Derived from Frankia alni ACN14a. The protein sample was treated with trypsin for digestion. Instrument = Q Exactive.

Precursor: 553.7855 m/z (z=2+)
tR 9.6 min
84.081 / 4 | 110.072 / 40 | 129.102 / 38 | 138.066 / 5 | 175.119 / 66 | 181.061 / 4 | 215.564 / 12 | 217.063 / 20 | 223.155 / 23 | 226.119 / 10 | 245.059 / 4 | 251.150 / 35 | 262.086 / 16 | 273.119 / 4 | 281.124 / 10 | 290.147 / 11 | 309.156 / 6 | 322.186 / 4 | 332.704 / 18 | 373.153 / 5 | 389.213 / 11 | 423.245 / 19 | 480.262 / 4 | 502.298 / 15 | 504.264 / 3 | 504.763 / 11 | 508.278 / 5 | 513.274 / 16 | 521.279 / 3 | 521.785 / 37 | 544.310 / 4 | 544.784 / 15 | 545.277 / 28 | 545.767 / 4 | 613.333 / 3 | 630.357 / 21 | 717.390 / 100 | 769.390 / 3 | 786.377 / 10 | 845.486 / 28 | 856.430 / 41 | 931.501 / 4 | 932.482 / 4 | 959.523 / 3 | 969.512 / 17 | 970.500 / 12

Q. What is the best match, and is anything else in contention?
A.
* M(ox)NKSQLVDR: 99%

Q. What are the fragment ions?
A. y1 (175.119), y2 (290.147), y3 (389.213), y4 (502.298), y5 (630.357), y6 (717.390), y7 (845.486), y7²⁺ (423.245), y8 (959.523), b2 (262.086), y2-NH3 (273.119), y5-NH3 (613.333), b2-NH3 (245.059), b3-NH3 (373.153), precursor-CH4SO²⁺ (521.785), precursor-H2O²⁺ (544.784), precursor-NH3²⁺ (545.277), immonium K-NH3 (84.081)

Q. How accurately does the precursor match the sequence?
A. Taking 553.7848 as the calculated m/z, the error equals +1.3 ppm.

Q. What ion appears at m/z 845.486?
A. The peak at m/z 845.486 is the ion y7, which here means the last 7 residues (KSQLVDR), charge 1+.